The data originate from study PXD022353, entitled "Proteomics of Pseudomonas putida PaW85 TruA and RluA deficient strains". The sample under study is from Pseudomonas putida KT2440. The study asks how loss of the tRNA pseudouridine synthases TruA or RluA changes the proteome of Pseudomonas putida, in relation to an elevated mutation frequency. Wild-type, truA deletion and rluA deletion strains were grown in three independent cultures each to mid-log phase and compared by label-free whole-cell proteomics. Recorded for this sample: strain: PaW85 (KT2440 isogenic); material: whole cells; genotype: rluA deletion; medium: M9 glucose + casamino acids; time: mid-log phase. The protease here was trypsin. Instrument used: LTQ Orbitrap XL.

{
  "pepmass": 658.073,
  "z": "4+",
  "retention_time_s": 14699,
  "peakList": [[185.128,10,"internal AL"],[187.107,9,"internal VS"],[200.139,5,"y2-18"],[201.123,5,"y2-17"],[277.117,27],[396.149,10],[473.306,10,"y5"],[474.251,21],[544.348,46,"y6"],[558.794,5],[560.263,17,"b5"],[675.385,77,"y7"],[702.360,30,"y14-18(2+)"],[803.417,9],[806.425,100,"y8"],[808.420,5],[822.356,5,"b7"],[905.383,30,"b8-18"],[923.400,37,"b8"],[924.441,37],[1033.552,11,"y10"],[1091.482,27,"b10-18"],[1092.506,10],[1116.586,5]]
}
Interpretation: GAHFFFDTVSVTGTENIMMAAALAK
Estimated confidence: probable, 90%
PTMs: none | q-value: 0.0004 | Neutral mass: 2628.263 Da | Order not fixed by the main ion series: G1-F5, F6-D7, V9-E15, N16-I17, A21-K25